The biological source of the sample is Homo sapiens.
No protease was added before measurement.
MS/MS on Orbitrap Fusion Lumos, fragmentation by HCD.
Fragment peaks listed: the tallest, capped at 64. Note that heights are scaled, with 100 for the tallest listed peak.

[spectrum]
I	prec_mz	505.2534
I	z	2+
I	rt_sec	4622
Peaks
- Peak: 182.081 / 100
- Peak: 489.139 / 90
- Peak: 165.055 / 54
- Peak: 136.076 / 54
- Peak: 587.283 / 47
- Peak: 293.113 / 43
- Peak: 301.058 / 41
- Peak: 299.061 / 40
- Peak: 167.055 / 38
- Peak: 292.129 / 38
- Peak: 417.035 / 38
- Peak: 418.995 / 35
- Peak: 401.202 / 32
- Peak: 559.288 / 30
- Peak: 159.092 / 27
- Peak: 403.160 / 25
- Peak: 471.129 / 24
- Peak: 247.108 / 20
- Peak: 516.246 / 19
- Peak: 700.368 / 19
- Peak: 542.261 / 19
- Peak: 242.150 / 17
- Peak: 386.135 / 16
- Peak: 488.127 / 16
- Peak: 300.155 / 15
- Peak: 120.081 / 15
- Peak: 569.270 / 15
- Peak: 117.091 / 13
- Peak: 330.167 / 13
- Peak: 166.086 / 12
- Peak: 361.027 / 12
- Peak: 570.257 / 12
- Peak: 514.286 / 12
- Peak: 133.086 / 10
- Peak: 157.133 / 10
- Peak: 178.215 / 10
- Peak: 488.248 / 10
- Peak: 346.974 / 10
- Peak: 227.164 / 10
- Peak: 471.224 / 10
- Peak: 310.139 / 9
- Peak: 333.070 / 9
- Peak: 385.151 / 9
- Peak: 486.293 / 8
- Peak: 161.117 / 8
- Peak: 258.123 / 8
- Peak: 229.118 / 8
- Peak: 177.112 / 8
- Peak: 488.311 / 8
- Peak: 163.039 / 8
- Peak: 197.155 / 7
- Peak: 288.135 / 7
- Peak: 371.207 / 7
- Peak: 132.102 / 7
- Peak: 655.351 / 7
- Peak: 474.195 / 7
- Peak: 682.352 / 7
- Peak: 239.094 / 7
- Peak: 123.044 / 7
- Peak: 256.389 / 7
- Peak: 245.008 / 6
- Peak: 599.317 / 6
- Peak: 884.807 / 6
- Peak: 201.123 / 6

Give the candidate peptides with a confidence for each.
WTDLALQY [99%]

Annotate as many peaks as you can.
y1+ = 182.081, Imm-Y = 136.076, b5+ = 587.283, y2-NH3+ = 293.113, y2-H2O+ = 292.129, internal-TDLA = 401.202, a5+ = 559.288, Imm-W = 159.092, b3+ = 403.160, b4+ = 516.246, b6+ = 700.368, internal-DLA = 300.155, b5-H2O+ = 569.270, internal-TDL = 330.167, a4+ = 488.248, y2+ = 310.139, b3-H2O+ = 385.151, b2+ = 288.135, b6-H2O+ = 682.352

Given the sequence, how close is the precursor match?
Theory gives m/z 505.2531; the error is then +0.6 ppm.

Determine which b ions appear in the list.
b2, b3, b4, b5 and b6.